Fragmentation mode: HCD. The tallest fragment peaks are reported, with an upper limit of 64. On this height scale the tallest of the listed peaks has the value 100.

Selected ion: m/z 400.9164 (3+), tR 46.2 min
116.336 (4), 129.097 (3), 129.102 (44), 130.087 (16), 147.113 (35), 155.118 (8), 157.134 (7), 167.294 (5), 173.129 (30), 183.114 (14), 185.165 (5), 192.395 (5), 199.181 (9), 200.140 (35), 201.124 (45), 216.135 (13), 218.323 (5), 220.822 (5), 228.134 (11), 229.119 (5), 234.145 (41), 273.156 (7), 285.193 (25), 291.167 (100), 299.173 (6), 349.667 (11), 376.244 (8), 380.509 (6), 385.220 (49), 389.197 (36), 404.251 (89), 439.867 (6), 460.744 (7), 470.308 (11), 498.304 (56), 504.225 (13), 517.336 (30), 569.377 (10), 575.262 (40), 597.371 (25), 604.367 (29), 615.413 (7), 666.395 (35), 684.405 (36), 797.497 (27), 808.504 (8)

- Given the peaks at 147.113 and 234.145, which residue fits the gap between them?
  Measured gap 87.032 versus residue mass 87.032: a match to serine (S).

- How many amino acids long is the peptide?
  11 residues.

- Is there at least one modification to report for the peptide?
  Yes, it carries acetylation on the N-terminus.

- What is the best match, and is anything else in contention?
  [Acetyl]-VSRLVSLIGSK - firm

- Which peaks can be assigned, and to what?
  y3 291.167
y4 404.251
b4 498.304
b3 385.220
a2 201.124
y1-18 129.102
y2 234.145
b6 684.405
y1 147.113
b6-18 666.395
y5 517.336
y6 604.367
b7 797.497
b5 597.371
y1-17 130.087
y2-18 216.135
a4 470.308
a5 569.377
y3-18 273.156
b2 229.119